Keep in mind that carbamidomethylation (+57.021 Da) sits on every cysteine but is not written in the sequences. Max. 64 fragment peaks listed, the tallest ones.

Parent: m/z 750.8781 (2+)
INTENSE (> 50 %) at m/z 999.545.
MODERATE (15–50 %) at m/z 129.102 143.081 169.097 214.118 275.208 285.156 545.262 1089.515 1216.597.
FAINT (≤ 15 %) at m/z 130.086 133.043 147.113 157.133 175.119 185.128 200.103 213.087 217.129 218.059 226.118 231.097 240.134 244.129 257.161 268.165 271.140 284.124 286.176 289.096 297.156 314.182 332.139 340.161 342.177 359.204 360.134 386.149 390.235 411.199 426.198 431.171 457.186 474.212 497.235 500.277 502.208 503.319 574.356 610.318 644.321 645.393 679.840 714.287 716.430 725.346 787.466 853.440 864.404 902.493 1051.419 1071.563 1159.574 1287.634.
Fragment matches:
ion	m/z
y1 +K	147.113
y2 +K	275.208
y3 +D	390.235
y4 +I	503.319
y5 +A	574.356
y6 +A	645.393
y7 +A	716.430
y8 +A	787.466
y9 +D	902.493
y10 +P	999.545
y10 2+	500.277
y11 +C	1159.574
y12 +G	1216.597
y13 +A	1287.634
y13 2+	644.321
y14 2+ +A	679.840
b2 +AA	143.081
b3 +A	214.118
b4 +A	285.156
b5 +G	342.177
b6 +C	502.208
b8 +PD	714.287
y1-H2O	129.102
y1-NH3	130.086
a4	257.161
a5	314.182
a6	474.212
internal AI-CO	157.133
internal AI	185.128
internal AAG	200.103
internal PD	213.087
internal GC	218.059
internal DK	244.129
internal AAAG	271.140
internal PDA	284.124
internal AGC	289.096
internal AAGC	360.134
internal AGCP	386.149
internal PDAAA	426.198
internal PDAAAA	497.235
Imm-C(cam)	133.043
Likeliest peptide: AAAAGCPDAAAAIDKK [high, 99%]
Mods: only the fixed ones | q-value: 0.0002 | Observed mass: 1499.742 Da

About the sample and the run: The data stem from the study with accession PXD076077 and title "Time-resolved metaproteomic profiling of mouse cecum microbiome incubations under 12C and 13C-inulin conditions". Proteolysis: trypsin. The instrument was Orbitrap Fusion, and the fragmentation method was HCD.